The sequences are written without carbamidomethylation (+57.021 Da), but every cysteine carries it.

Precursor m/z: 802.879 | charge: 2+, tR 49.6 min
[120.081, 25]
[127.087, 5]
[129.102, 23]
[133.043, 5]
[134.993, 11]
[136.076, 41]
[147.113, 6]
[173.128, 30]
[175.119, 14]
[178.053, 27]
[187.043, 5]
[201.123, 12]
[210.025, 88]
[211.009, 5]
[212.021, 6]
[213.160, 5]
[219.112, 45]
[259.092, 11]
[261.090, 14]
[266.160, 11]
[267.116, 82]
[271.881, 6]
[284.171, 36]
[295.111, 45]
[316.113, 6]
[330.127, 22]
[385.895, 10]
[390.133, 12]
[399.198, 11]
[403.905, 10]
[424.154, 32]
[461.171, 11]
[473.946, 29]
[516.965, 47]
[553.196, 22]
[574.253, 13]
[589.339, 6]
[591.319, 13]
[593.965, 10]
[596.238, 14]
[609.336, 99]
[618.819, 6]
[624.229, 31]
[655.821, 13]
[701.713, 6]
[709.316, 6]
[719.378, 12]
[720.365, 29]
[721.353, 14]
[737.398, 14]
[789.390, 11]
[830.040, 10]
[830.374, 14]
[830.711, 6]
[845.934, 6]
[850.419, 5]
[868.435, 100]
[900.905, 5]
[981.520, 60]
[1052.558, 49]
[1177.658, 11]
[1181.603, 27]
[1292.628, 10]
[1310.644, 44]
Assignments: 868.435 y7; 609.336 y5; 267.116 a2; 981.520 y8; 1052.558 y9; 295.111 b2; 1310.644 y11; 136.076 imm(Y); 284.171 y2; 424.154 b3; 624.229 b5; 720.365 y6-17; 1181.603 y10; 129.102 y1-18; 553.196 b4; 330.127 int(EEA); 596.238 a5; 721.353 y12^2; 261.090 int(ME); 737.398 y6; 655.821 y11^2; 591.319 y5-18; 719.378 y6-18; 390.133 int(MEE); 461.171 int(MEEA); 266.160 y2-18; 399.198 y3; 259.092 int(EE); 1292.628 y11-18; 147.113 y1; 850.419 y7-18
Proposed peptide: YMEEAIMQPLDHK (confident)
Molecular formula: C70H109N17O22S2
Theoretical neutral mass: 1603.7375 Da
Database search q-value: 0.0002
Protein: 6-pyruvoyl tetrahydrobiopterin synthase (PTS, Q03393)
Measured neutral mass: 1603.743 Da
Residues whose order the peaks leave open: P9-L10

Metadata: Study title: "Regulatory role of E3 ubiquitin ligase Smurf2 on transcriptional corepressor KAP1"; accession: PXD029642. The specimen is from Homo sapiens. Recorded for this sample: strain: HEK293T; material: cells; genotype: FLAG-KAP1 overexpression. Digestion protease: trypsin. Mass spectrometer: Q Exactive. Fragmentation method: HCD.